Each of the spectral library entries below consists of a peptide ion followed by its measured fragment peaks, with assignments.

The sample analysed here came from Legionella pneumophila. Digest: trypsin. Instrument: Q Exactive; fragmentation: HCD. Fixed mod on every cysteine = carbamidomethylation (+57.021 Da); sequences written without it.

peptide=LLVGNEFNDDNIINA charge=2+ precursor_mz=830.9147
moz:101.072, h:6
moz:110.072, h:9
moz:120.081, h:48, ann:imm(F)
moz:124.040, h:12
moz:129.103, h:7
moz:136.076, h:18
moz:145.061, h:11
moz:158.093, h:6
moz:159.092, h:9
moz:166.087, h:13
moz:169.061, h:8
moz:169.098, h:11
moz:170.045, h:37
moz:182.082, h:13
moz:183.113, h:6
moz:186.088, h:19, ann:y2-18
moz:187.072, h:71, ann:y2-17
moz:188.071, h:9
moz:199.181, h:30, ann:a2
moz:200.140, h:8, ann:internal-NI-28
moz:201.124, h:11
moz:204.098, h:100, ann:y2
moz:205.097, h:10
moz:211.108, h:7
moz:215.139, h:6
moz:227.176, h:42, ann:b2
moz:228.135, h:41, ann:internal-NI
moz:229.119, h:10
moz:230.078, h:8, ann:internal-ND
moz:242.150, h:6
moz:300.131, h:6
moz:300.156, h:13, ann:y3-17
moz:302.363, h:21
moz:317.183, h:23, ann:y3
moz:326.244, h:10, ann:b3
moz:329.150, h:6
moz:341.219, h:5, ann:internal-NII
moz:345.105, h:10, ann:internal-NDD
moz:352.166, h:6
moz:373.188, h:18
moz:459.148, h:6, ann:internal-NDDN
moz:480.283, h:6, ann:b5-17
moz:497.309, h:6, ann:b5
moz:572.232, h:9
moz:606.217, h:7
moz:609.326, h:11, ann:b6-17
moz:626.353, h:13, ann:b6
moz:719.301, h:7
moz:756.395, h:6, ann:b7-17
moz:773.421, h:6, ann:b7
moz:874.470, h:15
moz:887.463, h:6, ann:b8
moz:906.326, h:6
moz:1002.383, h:6
moz:1002.491, h:7, ann:b9
moz:1019.409, h:7
moz:1090.528, h:7
moz:1117.519, h:10, ann:b10
moz:1118.478, h:7
moz:1213.553, h:6, ann:b11-18
moz:1214.537, h:15, ann:b11-17
moz:1231.561, h:38, ann:b11
moz:1327.624, h:7, ann:b12-17
moz:1344.646, h:16, ann:b12
Confidence in the match: 0.99

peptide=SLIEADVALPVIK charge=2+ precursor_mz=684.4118
moz:101.071, h:4
moz:102.055, h:4, ann:imm(E)
moz:110.072, h:6
moz:120.081, h:28
moz:123.081, h:4
moz:129.102, h:8, ann:y1-18
moz:130.086, h:6, ann:y1-17
moz:132.102, h:5
moz:136.076, h:8
moz:147.113, h:12, ann:y1
moz:166.086, h:17
moz:169.133, h:4, ann:internal-PV-28
moz:173.128, h:62, ann:a2
moz:182.081, h:5
moz:183.076, h:4
moz:185.165, h:3
moz:197.128, h:12, ann:internal-PV
moz:199.181, h:5, ann:internal-LI-28
moz:200.103, h:4
moz:201.123, h:80, ann:b2
moz:215.139, h:20, ann:internal-IE-28
moz:227.175, h:6, ann:internal-LI
moz:229.154, h:5
moz:243.134, h:31, ann:internal-IE
moz:260.197, h:14, ann:y2
moz:263.139, h:4
moz:269.186, h:7
moz:286.140, h:7, ann:internal-ADV
moz:296.197, h:5, ann:b3-18
moz:302.361, h:11
moz:310.212, h:10, ann:internal-LPV
moz:312.155, h:3
moz:314.171, h:7, ann:internal-IEA
moz:314.207, h:21, ann:b3
moz:316.114, h:4, ann:internal-EAD
moz:326.171, h:4
moz:357.177, h:6, ann:internal-ADVA
moz:369.177, h:4
moz:381.249, h:4, ann:internal-VALP
moz:383.192, h:6
moz:397.171, h:3
moz:401.202, h:3
moz:425.239, h:4, ann:b4-18
moz:429.198, h:7, ann:internal-IEAD
moz:443.250, h:9, ann:b4
moz:456.318, h:100, ann:y4
moz:468.208, h:3
moz:470.260, h:4
moz:486.219, h:6
moz:569.402, h:20, ann:y5
moz:599.304, h:8
moz:629.314, h:4, ann:b6
moz:640.439, h:35, ann:y6
moz:686.419, h:4
moz:699.367, h:6
moz:714.476, h:5
moz:739.507, h:19, ann:y7
moz:799.505, h:4
moz:854.534, h:33, ann:y8
moz:925.571, h:48, ann:y9
moz:1036.604, h:6, ann:y10-18
moz:1054.614, h:44, ann:y10
moz:1167.698, h:10, ann:y11
moz:1169.689, h:4
Confidence in the match: 0.99

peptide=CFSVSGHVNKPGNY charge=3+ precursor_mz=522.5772
moz:110.072, h:33, ann:imm(H)
moz:116.017, h:6
moz:120.081, h:100, ann:imm(F)
moz:129.102, h:16
moz:133.043, h:35, ann:a1
moz:136.076, h:23, ann:imm(Y)
moz:143.118, h:7
moz:159.113, h:27, ann:internal-SV-28
moz:165.055, h:8
moz:166.086, h:31
moz:171.113, h:17
moz:182.081, h:15, ann:y1
moz:187.071, h:30
moz:187.108, h:11, ann:internal-SV
moz:187.144, h:9
moz:189.102, h:12
moz:197.128, h:26
moz:199.181, h:11
moz:212.908, h:9
moz:212.915, h:14
moz:215.139, h:26
moz:217.097, h:9
moz:225.123, h:11
moz:228.134, h:10
moz:235.090, h:8
moz:258.108, h:9
moz:263.085, h:27
moz:277.118, h:9
moz:280.111, h:99, ann:a2
moz:299.171, h:5
moz:302.360, h:13
moz:308.106, h:12, ann:b2
moz:329.182, h:11
moz:334.140, h:6
moz:352.150, h:9
moz:357.177, h:22
moz:381.188, h:8, ann:internal-VSGH
moz:395.138, h:7, ann:b3
moz:408.199, h:6, ann:internal-GHVN
moz:450.198, h:34, ann:y4
moz:464.736, h:13, ann:y8^2+
moz:468.220, h:8
moz:533.247, h:9
moz:536.762, h:18, ann:y10^2+
moz:567.289, h:9
moz:578.293, h:6, ann:y5
moz:586.296, h:8, ann:y11^2+
moz:629.812, h:27, ann:y12^2+
moz:632.314, h:7
moz:632.372, h:7
moz:692.336, h:17, ann:y6
moz:703.345, h:7, ann:y13^2+
moz:745.457, h:6
moz:746.358, h:13
moz:749.371, h:6
moz:791.405, h:18, ann:y7
moz:801.363, h:6
moz:819.457, h:9
moz:828.390, h:8
moz:860.401, h:8
moz:861.384, h:17
moz:879.397, h:5
moz:896.437, h:6
moz:1072.519, h:8, ann:y10
Confidence in the match: 0.99

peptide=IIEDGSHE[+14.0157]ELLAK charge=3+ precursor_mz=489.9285
moz:101.071, h:6
moz:102.055, h:9, ann:imm(E)
moz:110.072, h:23, ann:imm(H)
moz:120.081, h:36
moz:129.102, h:53, ann:y1-18
moz:130.086, h:29, ann:y1-17
moz:136.076, h:15
moz:147.113, h:49, ann:y1
moz:166.061, h:7
moz:166.086, h:6
moz:171.149, h:16
moz:173.128, h:18
moz:175.119, h:6
moz:177.102, h:7
moz:182.081, h:11
moz:189.102, h:5
moz:199.180, h:100, ann:a2
moz:200.139, h:10, ann:y2-18
moz:201.123, h:9, ann:y2-17
moz:205.097, h:8
moz:212.531, h:14
moz:215.139, h:17, ann:internal-IE-28
moz:217.097, h:5
moz:218.150, h:36, ann:y2
moz:227.066, h:6
moz:227.175, h:22, ann:b2
moz:233.165, h:5
moz:243.134, h:11, ann:internal-IE
moz:251.150, h:12
moz:263.085, h:6
moz:280.111, h:58
moz:302.367, h:8
moz:308.106, h:15
moz:331.233, h:10, ann:y3
moz:402.245, h:7
moz:427.242, h:14, ann:y7^2+
moz:433.758, h:11
moz:444.317, h:7, ann:y4
moz:499.269, h:19, ann:y9^2+
moz:508.178, h:8
moz:556.783, h:18, ann:y10^2+
moz:573.360, h:7, ann:y5
moz:612.299, h:40, ann:y11-18^2+
moz:621.304, h:29, ann:y11^2+
moz:651.236, h:5
moz:669.247, h:6
moz:677.846, h:16, ann:y12^2+
moz:716.419, h:16, ann:y6
moz:729.450, h:11
moz:762.384, h:5
moz:774.411, h:6
moz:779.412, h:8
moz:780.279, h:13
moz:782.330, h:6
moz:798.289, h:8
moz:830.436, h:6
moz:853.478, h:11, ann:y7
moz:893.363, h:16
moz:911.373, h:17
moz:997.530, h:6, ann:y9
moz:1006.446, h:9, ann:b9-18
moz:1024.458, h:16, ann:b9
moz:1095.492, h:6
moz:1112.558, h:8, ann:y10
Confidence in the match: 0.85